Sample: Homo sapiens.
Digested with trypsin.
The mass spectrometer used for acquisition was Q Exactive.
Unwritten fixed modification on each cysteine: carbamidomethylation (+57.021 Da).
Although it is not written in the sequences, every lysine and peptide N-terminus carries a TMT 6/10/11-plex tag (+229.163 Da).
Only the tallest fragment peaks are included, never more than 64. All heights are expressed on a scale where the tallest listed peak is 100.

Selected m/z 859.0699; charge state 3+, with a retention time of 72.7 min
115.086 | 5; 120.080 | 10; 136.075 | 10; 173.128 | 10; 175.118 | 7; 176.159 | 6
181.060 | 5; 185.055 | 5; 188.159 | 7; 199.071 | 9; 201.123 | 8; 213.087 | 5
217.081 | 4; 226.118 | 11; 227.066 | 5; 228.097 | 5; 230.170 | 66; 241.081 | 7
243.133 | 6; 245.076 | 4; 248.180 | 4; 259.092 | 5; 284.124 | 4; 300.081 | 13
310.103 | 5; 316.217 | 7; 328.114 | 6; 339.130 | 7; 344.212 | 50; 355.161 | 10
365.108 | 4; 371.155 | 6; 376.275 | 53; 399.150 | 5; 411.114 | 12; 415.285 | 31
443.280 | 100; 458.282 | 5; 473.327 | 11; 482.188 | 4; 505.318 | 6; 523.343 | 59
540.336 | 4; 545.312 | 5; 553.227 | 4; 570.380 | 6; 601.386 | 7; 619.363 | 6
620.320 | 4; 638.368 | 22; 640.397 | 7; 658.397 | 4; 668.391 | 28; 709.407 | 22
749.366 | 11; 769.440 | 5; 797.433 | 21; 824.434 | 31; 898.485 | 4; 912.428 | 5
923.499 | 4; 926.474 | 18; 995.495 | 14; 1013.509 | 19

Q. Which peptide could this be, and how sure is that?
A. NVPQEESLEDS(ph)DVDADFK
Estimated probability: 0.95
Other candidates: NVPQEES(ph)LEDSDVDADFK (0.05)
The fragments leave the site open.

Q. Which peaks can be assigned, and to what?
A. 120.08 imm F, 173.13 int SL-CO, 199.07 int ES-H2O, 201.12 int SL, 217.08 int ES, 226.12 int PQ, 227.07 int ED-H2O, 230.17 tag ion, 241.08 int EE-H2O, 243.13 int LE, 245.08 int ED, 259.09 int EE, 316.22 a1, 344.21 b1, 355.16 int PQE, 376.28 y1, 415.29 a2, 443.28 b2, 523.34 y2, 540.34 b3, 638.37 y3, 640.40 a4, 668.39 b4, 709.41 y4, 769.44 a5, 797.43 b5, 824.43 y5, 898.49 a6, 923.50 y6, 926.47 b6, 995.50 b7-H2O, 1013.51 b7

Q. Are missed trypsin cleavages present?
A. No missed cleavages.